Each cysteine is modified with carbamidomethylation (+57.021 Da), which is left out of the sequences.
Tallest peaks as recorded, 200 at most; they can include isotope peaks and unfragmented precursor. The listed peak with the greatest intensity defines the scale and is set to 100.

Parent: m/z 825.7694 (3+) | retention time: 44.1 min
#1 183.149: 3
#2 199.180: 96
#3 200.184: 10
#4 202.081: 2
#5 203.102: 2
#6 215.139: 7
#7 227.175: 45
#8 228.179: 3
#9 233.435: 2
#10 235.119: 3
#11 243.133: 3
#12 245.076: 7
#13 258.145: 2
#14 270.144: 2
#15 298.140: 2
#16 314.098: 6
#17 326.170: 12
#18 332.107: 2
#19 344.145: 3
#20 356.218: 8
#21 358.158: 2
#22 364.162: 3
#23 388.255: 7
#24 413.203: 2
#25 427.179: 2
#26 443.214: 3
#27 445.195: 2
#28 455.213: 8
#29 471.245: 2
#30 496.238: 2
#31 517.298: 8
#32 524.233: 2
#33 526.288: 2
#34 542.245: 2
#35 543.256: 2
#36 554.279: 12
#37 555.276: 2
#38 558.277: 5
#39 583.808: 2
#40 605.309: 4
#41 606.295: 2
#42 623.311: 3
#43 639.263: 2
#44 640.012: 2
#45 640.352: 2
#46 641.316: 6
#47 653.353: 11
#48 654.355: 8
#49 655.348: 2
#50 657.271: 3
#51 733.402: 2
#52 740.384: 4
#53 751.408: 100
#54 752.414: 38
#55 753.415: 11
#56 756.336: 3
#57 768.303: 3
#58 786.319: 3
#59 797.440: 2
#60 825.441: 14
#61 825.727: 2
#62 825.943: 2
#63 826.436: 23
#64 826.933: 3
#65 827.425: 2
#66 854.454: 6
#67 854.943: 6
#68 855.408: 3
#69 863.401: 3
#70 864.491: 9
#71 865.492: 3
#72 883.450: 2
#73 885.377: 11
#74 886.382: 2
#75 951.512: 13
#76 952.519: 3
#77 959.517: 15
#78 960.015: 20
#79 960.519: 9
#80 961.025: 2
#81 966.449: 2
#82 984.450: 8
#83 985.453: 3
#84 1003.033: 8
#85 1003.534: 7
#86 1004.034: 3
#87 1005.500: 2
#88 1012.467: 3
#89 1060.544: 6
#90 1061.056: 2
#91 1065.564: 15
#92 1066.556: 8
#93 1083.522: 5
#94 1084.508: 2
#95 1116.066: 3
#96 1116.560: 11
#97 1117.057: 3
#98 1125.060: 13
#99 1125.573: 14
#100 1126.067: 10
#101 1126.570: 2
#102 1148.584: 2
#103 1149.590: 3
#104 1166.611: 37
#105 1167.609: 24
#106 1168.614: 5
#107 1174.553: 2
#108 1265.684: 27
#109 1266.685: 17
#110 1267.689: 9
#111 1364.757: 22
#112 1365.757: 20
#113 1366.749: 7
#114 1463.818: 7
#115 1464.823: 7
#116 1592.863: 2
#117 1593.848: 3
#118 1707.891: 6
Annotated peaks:
388.255,y3
517.298,y4
751.408,y6
864.491,y7
1065.564,y9
1166.611,y10
583.808,y10 2+
1265.684,y11
1364.757,y12
1463.818,y13
1592.863,y14
1707.891,y15
854.454,y15 2+
959.517,y17 2+
1003.033,y18 2+
1060.544,y19 2+
1125.060,y20 2+
227.175,b2
356.218,b3
471.245,b4
558.277,b5
883.450,b8
258.145,y2-NH3
733.402,y6-H2O
1149.590,y10-NH3
1116.066,y20-H2O 2+
1116.560,y20-NH3 2+
199.180,a2
202.081,int. NS
215.139,int. IE-CO
235.119,int. PH
243.133,int. IE
245.076,int. ED
314.098,int. EDS-H2O
326.170,int. PID
332.107,int. EDS
344.145,int. DEV
358.158,int. IED
364.162,int. PHE
413.203,int. DSPI
443.214,int. DEVV
445.195,int. IEDS
455.213,int. PIDE
554.279,int. PIDEV
653.353,int. PIDEVV
200.184,a2 isotope
228.179,b2 isotope
654.355,int. PIDEVV isotope
752.414,y6 isotope
753.415,y6 2nd isotope
865.492,y7 isotope
960.015,y17 2+ isotope
960.519,y17 2+ 2nd isotope
961.025,y17 2+ 3rd isotope
1003.534,y18 2+ isotope
1004.034,y18 2+ 2nd isotope
1117.057,y20-NH3 2+ isotope
1167.609,y10 isotope
1168.614,y10 2nd isotope
1266.685,y11 isotope
1267.689,y11 2nd isotope
1365.757,y12 isotope
1366.749,y12 2nd isotope
1464.823,y13 isotope
Sequence: LIEDSPIDEVVVTNSIPHELQK
Estimated confidence: very strong, 99%
Modifications: none
Calculated mass: 2474.2904 Da
Mass error: -1.6 ppm
Matched intensity: 77%
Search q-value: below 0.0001
Protein: Ribose-phosphate pyrophosphokinase N-terminal domain-containing protein (NEZAVI_LOCUS2136, A0A9P0E3I2)
Position in protein: 297-318

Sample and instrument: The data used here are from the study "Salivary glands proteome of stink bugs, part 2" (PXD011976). The material is from Nezara viridula. The sample: material: salivary glands; sex and stage: mature female; extract: soluble protein extract, trypsin digest. Protease: trypsin. Mass spectrometer used: Q Exactive Plus.